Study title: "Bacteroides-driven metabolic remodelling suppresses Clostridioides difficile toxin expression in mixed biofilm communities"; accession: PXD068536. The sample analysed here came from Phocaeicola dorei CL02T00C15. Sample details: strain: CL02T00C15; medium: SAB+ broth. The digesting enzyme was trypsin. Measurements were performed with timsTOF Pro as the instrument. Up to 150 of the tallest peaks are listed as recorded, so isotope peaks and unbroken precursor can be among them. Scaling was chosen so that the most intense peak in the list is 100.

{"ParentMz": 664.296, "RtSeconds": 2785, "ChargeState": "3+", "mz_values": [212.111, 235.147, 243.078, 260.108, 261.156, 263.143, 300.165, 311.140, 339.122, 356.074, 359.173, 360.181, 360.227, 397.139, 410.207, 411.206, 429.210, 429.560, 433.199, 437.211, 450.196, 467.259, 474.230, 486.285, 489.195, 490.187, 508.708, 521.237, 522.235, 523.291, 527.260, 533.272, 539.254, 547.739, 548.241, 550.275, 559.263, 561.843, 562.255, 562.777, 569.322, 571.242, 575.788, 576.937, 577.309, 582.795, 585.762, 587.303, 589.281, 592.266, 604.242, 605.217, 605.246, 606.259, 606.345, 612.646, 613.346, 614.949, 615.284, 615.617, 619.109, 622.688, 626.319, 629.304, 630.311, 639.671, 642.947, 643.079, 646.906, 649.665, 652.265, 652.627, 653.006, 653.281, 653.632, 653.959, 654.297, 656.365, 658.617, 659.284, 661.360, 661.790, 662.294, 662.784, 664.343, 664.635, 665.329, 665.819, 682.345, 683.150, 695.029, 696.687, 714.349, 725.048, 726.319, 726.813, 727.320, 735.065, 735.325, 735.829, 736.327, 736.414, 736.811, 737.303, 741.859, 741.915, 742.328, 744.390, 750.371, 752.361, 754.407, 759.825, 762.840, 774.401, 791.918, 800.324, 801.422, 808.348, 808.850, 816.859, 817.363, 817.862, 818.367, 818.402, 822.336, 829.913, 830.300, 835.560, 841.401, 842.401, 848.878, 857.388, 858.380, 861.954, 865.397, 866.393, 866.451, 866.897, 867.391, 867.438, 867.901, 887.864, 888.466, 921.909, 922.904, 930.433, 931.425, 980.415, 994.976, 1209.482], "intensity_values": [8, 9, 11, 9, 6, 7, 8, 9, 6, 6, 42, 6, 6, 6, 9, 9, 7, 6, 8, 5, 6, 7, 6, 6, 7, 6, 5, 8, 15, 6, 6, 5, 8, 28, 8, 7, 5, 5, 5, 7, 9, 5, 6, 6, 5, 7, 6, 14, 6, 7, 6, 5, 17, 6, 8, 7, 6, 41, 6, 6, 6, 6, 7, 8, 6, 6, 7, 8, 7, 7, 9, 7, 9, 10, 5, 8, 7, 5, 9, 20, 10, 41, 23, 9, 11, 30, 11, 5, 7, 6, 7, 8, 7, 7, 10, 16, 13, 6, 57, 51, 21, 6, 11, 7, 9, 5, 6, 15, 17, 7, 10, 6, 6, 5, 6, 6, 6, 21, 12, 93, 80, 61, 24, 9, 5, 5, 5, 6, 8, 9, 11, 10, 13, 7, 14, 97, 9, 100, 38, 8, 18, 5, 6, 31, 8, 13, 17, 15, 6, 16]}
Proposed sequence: MQVYFIDNDDYFQHR
Probability: 0.99
Formula: C90H123N23O27S | Cleavages seen: 11 of 14 | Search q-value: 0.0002 | Order not shown by the fragments: F12-R15
Peak identities: y13++ isotope = 866.897, y13++ = 866.393, y12++ = 816.859, y12++ isotope = 817.363, y12++ 2nd isotope = 817.862, y11++ = 735.325, y11++ isotope = 735.829, b3 = 359.173, y10++ = 661.790, y14-NH3++ = 921.909, y8++ = 547.739, y12++ 3rd isotope = 818.367, y10++ isotope = 662.294, y11++ 2nd isotope = 736.327, y12-NH3++ = 808.348, y9++ = 605.246, y5 = 750.371, y9 = 1209.482, y11-NH3++ = 726.813, b4 = 522.235, y7 = 980.415, y4 = 587.303, y6 = 865.397, y11-NH3++ isotope = 727.320, y14++ = 930.433, y12-NH3++ isotope = 808.850, b2-NH3 = 243.078, y11-H2O++ = 726.319, y13-H2O++ = 857.388, y10-NH3++ = 653.281, int. VYF = 410.207, b2 = 260.108, precursor-NH3+++ = 658.617, int. YF = 311.140, y6++ = 433.199, y3-NH3++ = 212.111, y8++ isotope = 548.241, int. VYFI = 523.291